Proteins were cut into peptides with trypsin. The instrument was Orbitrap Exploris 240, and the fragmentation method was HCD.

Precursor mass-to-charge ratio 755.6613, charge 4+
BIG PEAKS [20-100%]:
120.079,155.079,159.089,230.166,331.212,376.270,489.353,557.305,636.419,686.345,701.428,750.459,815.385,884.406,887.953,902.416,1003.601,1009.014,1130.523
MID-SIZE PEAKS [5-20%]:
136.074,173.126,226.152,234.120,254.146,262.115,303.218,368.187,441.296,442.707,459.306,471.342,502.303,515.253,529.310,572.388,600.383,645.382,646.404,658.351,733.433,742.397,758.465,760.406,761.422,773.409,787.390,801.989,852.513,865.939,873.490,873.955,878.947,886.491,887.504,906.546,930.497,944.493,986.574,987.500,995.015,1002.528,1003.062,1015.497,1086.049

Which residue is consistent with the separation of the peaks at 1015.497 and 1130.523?
Measured gap 115.026 versus residue mass 115.027: a match to aspartate (D).

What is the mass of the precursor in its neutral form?
Result 3018.616 Da; calc: (m/z − 1.00728) × 4.

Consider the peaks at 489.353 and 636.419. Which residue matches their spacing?
It works out to 147.066, which fits phenylalanine (F) (residue mass 147.068).

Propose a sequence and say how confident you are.
[TMT6plex]-TPEEESIDWTK[TMT6plex]IEPGVNFLK[TMT6plex] (prob. 99%)

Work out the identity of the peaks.
120.08,imm F
155.08,int(PG)
159.09,imm W
230.17,intact tag
234.12,int(NF-CO)
254.15,int(PGV)
262.12,int(NF)
303.22,a1
331.21,b1
368.19,int(PGVN)
376.27,y1
441.30,int(TK[TMT6plex]-H2O)
459.31,int(TK[TMT6plex])
471.34,y2-H2O
489.35,y2
502.30,y7++
515.25,int(PGVNF)
529.31,a3
557.31,b3
572.39,int(TK[TMT6plex]I)
600.38,int(K[TMT6plex]IE)
636.42,y3
645.38,int(WTK[TMT6plex])
658.35,a4
686.35,b4
701.43,int(TK[TMT6plex]IE)
733.43,y4-NH3
750.46,y4
758.47,int(WTK[TMT6plex]I)
760.41,int(DWTK[TMT6plex])
787.39,a5
801.99,y10++
815.39,b5
852.51,y11++
878.95,b11-H2O++
884.41,b6-H2O
887.95,b11++
902.42,b6
906.55,y6
944.49,b12++
986.57,y7-NH3
987.50,a7
1003.06,y13++
1003.60,y7
1009.01,b13++
1015.50,b7
1086.05,b15++
1130.52,b8

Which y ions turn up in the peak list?
y1, y2, y3, y4, y6, y7, y10, y11 and y13.

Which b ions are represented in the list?
b1, b3, b4, b5, b6, b7, b8, b11, b12, b13 and b15.